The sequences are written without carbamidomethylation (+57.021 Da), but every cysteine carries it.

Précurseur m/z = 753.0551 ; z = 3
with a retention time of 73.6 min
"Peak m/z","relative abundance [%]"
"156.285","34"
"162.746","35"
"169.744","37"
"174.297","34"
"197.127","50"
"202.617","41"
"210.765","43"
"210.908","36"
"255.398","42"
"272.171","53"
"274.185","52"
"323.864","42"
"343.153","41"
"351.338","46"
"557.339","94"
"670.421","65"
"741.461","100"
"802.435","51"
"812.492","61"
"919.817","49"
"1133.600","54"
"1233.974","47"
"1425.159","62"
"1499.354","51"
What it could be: {"SGLSADDVAQEVCLAAITALPR": "about even"}
Measured neutral mass: 2256.143 Da
Marked peaks: 741.46 y7, 557.34 y5, 670.42 y6, 812.49 y8, 272.17 y2

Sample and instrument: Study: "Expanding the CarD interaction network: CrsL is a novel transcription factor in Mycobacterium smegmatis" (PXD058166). This one is from Mycolicibacterium smegmatis. Experimental condition: material: cells; genotype: CarD-FLAG; treatment: anhydrotetracycline induction; dose: 1 ng/mL anhydrotetracycline; time: exponential phase (6 h); medium: Middlebrook 7H9 with 0.2% glycerol and 0.05% Tween 80; extract: anti-FLAG immunoprecipitation eluate. Proteolysis was carried out with trypsin. Instrument and fragmentation method: Orbitrap Fusion Lumos, HCD.